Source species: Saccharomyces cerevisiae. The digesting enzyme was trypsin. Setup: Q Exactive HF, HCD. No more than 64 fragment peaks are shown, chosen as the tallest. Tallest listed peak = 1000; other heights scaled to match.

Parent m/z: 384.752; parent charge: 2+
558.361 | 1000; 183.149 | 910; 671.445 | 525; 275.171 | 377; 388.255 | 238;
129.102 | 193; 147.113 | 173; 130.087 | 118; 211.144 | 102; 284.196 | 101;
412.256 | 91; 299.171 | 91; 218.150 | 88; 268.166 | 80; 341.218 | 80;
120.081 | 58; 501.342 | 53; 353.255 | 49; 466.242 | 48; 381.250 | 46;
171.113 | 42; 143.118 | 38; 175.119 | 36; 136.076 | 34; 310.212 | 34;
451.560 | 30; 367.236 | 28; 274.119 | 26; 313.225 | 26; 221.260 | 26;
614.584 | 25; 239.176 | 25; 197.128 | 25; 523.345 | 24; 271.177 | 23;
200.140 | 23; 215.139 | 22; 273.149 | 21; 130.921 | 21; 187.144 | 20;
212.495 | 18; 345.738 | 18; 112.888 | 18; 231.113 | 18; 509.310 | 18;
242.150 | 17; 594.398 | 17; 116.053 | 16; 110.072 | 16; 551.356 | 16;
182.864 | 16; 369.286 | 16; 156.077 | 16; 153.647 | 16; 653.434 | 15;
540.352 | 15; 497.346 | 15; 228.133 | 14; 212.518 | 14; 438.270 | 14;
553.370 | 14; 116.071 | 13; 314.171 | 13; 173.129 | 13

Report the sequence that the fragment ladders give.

For the precursor at m/z 384.752 in charge state 2+, the neutral mass is 767.489 Da.

The y-ion series, read from the C-terminus, with a start of 19.018 (water plus a proton):
y1 147.113: +128.095 = K
y2 218.150: +71.037 = A
y3 275.171: +57.021 = G
y4 388.255: +113.084 = L/I
y5 501.342: +113.087 = L/I
y6 558.361: +57.019 = G
y7 671.445: +113.084 = L/I
What is left from the last y ion to MH+: 97.05 = P

b series (read from the N-terminus; start 1.007, a proton):
b2 211.144: +210.137 = possibly L/I + P (order not shown)
b3 268.166: +57.022 = G
b4 381.250: +113.084 = L/I
b6 551.356: +170.106 = possibly A + V, or G + L/I (order not shown)
Last b -> MH+ - H2O (whole peptide): 199.13 = possibly A + K (order not shown)

The match is PIGLIGAK (calculated mass 767.491 Da). The steps do not tell L from I, so the letters chosen there are not shown by the ladders.

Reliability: 0.99
Assignments: 129.102 y1-H2O, 130.087 y1-NH3, 143.118 int IG-CO, 147.113 y1, 171.113 int IG, 183.149 a2, 200.140 y2-H2O, 211.144 b2, 218.150 y2, 242.150 int IGA, 268.166 b3, 275.171 y3, 284.196 int IGL, 341.218 int GLIG, 353.255 a4, 381.250 b4, 388.255 y4, 501.342 y5, 551.356 b6, 558.361 y6, 671.445 y7